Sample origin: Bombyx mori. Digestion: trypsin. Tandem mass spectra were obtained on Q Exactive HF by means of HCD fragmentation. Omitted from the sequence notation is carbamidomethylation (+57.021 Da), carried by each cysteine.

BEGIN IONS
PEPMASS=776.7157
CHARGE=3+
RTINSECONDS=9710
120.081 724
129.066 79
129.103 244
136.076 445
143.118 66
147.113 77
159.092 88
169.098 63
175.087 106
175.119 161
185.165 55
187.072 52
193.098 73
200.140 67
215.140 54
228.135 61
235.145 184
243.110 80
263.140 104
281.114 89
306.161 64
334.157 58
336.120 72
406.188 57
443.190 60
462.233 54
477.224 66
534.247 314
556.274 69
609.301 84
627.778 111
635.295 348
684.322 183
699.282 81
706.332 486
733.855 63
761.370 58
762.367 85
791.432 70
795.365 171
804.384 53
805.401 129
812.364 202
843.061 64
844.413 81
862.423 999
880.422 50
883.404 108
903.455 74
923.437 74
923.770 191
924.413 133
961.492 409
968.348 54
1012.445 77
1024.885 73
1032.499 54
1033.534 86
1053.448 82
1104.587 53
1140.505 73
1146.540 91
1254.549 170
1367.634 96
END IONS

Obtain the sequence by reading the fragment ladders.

Precursor m/z = 776.7157, charge = 3+, neutral mass = 2327.125 Da.

y series (read from the C-terminus; start 19.018, water plus a proton):
y1 175.119: +156.101 = R
y3 406.188: +231.069 = maybe A + C(+57.02); order not shown
y4 477.224: +71.036 = A
y5 534.247: +57.023 = G
y6 635.295: +101.048 = T
y7 706.332: +71.037 = A
y8 805.401: +99.069 = V
y9 862.423: +57.022 = G
y10 961.492: +99.069 = V
Final y -> MH+: 1366.64 = a gap (residues unknown)

Stepping through the b ions from the N-terminus, beginning from a proton (1.007):
b2 263.140: +262.133 = maybe V + Y; order not shown
b? 699.282: +436.142 = a gap (residues unknown)
b? 812.364: +113.082 = L/I
b? 883.404: +71.040 = A
b? 1012.445: +129.041 = E
b? 1140.505: +128.060 = Q
b? 1254.549: +114.044 = N
b? 1367.634: +113.085 = L/I

These singly charged ions give only part of the sequence: <262.133><436.142>LAEQNLVGVATGA<231.069>R. L = Leu or Ile.

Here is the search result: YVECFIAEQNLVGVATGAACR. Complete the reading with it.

262.133 = YV (calculated 262.132)
436.142 = EC[+57.0215]F (calculated 436.142)
231.069 = AC[+57.0215] (calculated 231.068)
Peptide mass: 2327.104 Da (calculated).

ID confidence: very high, 99%
Annotated peaks: y1 at 175.119, y3 at 406.188, y4 at 477.224, y5 at 534.247, y6 at 635.295, y7 at 706.332, y8 at 805.401, y9 at 862.423, y10 at 961.492, b2 at 263.140, b5 at 699.282, b6 at 812.364, b7 at 883.404, b8 at 1012.445, b9 at 1140.505, b10 at 1254.549, b11 at 1367.634, y9-H2O at 844.413, a2 at 235.145, int GA at 129.066, int NL-CO at 200.140, int NL at 228.135, int QN at 243.110, int AEQN at 443.190, immonium F at 120.081, immonium Y at 136.076